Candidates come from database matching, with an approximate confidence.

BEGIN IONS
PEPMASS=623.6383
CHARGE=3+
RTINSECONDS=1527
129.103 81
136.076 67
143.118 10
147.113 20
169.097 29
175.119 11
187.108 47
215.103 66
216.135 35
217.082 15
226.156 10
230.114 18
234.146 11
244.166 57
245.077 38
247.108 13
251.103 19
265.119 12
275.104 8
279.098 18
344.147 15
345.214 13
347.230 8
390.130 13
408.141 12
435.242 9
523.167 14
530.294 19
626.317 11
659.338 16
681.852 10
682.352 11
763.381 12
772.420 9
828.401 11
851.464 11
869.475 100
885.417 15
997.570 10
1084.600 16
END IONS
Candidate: VDEYDYSKPLEGQTPK
Match probability: 0.99
PTMs: none | Elemental formula: C83H125N19O30 | Monoisotopic mass: 1867.8840 Da | Mass error: +4.9 ppm | Cleavages seen: 13 of 15
What each peak is: 129.10 (y1-H2O), 136.08 (imm. Y), 147.11 (y1), 187.11 (a2), 215.10 (b2), 216.14 (internal-SK), 217.08 (internal-DE-CO), 226.16 (y2-H2O), 230.11 (internal-QT), 244.17 (y2), 245.08 (internal-DE), 251.10 (internal-YS), 279.10 (internal-YD), 344.15 (b3), 345.21 (y3), 390.13 (internal-DEY-H2O), 408.14 (internal-DEY), 435.24 (y8^2), 523.17 (internal-DEYD), 530.29 (y5), 626.32 (internal-PLEGQT), 659.34 (y6), 681.85 (y12^2), 682.35 (y12^2 M+1), 763.38 (y13^2), 772.42 (y7), 851.46 (y8-H2O), 869.48 (y8), 885.42 (y15^2), 997.57 (y9), 1084.60 (y10)

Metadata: Digestion enzyme: trypsin. Data were collected on Q Exactive HF.